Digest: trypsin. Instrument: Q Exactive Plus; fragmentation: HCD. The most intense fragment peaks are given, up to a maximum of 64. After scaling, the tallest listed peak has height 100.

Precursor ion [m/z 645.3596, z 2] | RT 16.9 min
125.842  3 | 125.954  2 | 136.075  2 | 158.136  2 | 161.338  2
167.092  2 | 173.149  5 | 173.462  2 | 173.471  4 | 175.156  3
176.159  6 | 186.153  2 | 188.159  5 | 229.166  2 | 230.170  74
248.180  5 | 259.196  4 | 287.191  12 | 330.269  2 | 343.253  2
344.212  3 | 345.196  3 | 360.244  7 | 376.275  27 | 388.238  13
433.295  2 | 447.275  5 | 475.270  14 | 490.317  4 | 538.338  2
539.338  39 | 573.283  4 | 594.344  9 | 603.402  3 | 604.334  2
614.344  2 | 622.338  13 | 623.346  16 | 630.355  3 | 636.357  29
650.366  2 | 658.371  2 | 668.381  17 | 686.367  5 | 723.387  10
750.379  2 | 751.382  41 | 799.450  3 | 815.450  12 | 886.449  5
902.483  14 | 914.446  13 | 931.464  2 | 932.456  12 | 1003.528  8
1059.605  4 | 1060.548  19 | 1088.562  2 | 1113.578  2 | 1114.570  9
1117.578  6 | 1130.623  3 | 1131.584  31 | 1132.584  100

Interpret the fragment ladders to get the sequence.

The precursor appears at m/z 645.3596 with charge 2+; its neutral mass is 1288.705 Da.

y series (read from the C-terminus; start 19.018, water plus a proton):
y1 376.275: +357.257 = K(+229.16)
y2 539.338: +163.063 = Y
y3 668.381: +129.043 = E
y4 815.450: +147.069 = F
y5 902.483: +87.033 = S
y6 1003.528: +101.045 = T
Step from the last y ion to MH+: 286.18 = G with the terminal +229.16

b ions: N-terminus first, starting mass one proton (1.007):
b1 287.191: +286.184 = G with the terminal +229.16
b2 388.238: +101.047 = T
b3 475.270: +87.032 = S
b4 622.338: +147.068 = F
b5 751.382: +129.044 = E
b6 914.446: +163.064 = Y
(MH+ - H2O) less the final b ion: 357.26 = K(+229.16)

Assigned peptide (tmt)-GTSFEYK(tmt), theoretical mass 1288.707 Da.

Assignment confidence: very strong
Fragment ions: y1 376.28, y2 539.34, y3 668.38, y4 815.45, y5 902.48, y6 1003.53, b1 287.19, b2 388.24, b3 475.27, b4 622.34, b5 751.38, b6 914.45, y3-H2O 650.37, b4-H2O 604.33, a1 259.20, a2 360.24, a3 447.28, a4 594.34, a5 723.39, a6 886.45, prec-H2O++ 636.36, Imm-Y 136.08, tag ion 230.17